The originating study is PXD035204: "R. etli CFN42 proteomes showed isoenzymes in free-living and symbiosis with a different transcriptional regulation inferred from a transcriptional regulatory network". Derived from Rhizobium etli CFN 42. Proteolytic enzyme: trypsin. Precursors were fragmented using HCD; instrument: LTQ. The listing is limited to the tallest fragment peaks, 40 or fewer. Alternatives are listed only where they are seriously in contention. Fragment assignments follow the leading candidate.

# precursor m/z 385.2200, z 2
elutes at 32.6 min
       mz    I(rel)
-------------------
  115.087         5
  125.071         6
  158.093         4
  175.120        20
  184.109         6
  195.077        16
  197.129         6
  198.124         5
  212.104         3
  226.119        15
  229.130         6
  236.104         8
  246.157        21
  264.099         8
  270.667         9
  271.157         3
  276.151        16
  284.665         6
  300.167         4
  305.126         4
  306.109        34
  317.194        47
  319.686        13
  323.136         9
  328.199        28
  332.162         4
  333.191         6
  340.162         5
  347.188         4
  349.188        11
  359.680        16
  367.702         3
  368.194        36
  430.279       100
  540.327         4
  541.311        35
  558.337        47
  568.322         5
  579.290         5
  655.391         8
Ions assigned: 175.120 = y(1), 246.157 = y(2), 317.194 = y(3), 430.279 = y(4), 558.337 = y(5), 655.391 = y(6), 328.199 = y(6)++, 212.104 = b(2), 340.162 = b(3), 158.093 = y(1)-NH3, 229.130 = y(2)-NH3, 300.167 = y(3)-NH3, 541.311 = y(5)-NH3, 271.157 = y(5)-NH3++, 319.686 = y(6)-NH3++, 195.077 = b(2)-NH3, 323.136 = b(3)-NH3, 184.109 = a(2), 198.124 = PQ-CO internal, 226.119 = PQ internal
Sequences that fit:
1. NPQLAAR: 0.99
PTMs: none | Formula: C32H56N12O10 | Calculated monoisotopic mass: 768.4242 Da | Error: +1.6 ppm | Matched intensity: 67% | From protein: Aminopeptidase N (pepN, Q2KAN3) | Protein positions: 830-836 | Protein's organism: Rhizobium etli | Precursor neutral mass: 768.425 Da